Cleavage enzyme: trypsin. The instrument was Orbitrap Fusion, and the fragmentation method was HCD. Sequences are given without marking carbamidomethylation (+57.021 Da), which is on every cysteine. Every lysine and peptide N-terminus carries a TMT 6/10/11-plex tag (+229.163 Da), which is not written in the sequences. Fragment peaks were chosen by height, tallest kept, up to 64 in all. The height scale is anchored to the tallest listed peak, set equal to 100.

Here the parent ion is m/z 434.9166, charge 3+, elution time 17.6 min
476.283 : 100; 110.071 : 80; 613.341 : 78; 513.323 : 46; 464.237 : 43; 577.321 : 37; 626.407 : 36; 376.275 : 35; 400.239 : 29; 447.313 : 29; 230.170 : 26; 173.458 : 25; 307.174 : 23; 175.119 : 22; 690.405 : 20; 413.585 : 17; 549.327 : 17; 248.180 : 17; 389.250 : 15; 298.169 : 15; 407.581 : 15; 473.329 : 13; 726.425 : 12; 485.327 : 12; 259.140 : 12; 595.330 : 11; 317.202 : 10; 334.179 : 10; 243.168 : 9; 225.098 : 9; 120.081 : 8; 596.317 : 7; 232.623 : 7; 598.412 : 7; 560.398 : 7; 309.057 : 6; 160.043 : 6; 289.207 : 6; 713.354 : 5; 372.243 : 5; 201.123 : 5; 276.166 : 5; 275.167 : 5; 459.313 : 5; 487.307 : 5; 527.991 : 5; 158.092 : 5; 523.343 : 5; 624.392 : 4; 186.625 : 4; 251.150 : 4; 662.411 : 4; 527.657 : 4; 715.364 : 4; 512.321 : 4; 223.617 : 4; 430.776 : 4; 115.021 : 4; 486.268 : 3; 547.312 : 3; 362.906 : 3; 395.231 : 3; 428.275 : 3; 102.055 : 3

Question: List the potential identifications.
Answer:
1. SM(ox)ILHSITR, high, 99%

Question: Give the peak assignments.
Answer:
- H immonium, 110.071
- y1-NH3, 158.092
- y1, 175.119
- internal-SI, 201.123
- internal-HS, 225.098
- whole tag, 230.170
- internal-LH, 251.150
- y2-NH3, 259.140
- y2, 276.166
- a1, 289.207
- y5-H2O²⁺, 298.169
- y5²⁺, 307.174
- b1, 317.202
- y3, 389.250
- b2-CH4SO, 400.239
- precursor-CH4SO³⁺, 413.585
- b2, 464.237
- y4, 476.283
- b3-CH4SO, 513.323
- a3, 549.327
- b3, 577.321
- y5-H2O, 595.330
- y5-NH3, 596.317
- y5, 613.341
- b4-CH4SO, 626.407
- a4, 662.411
- b4, 690.405
- y6, 726.425

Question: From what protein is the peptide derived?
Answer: Armadillo repeat-containing protein 12 (ARMC12, Q5T9G4), residues 87 to 95.

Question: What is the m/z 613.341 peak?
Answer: The signal at m/z 613.341 corresponds to y5, namely the last 5 residues (HSITR), charge 1+.

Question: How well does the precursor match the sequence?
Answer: -3.7 ppm, based on a calculated m/z of 434.9182.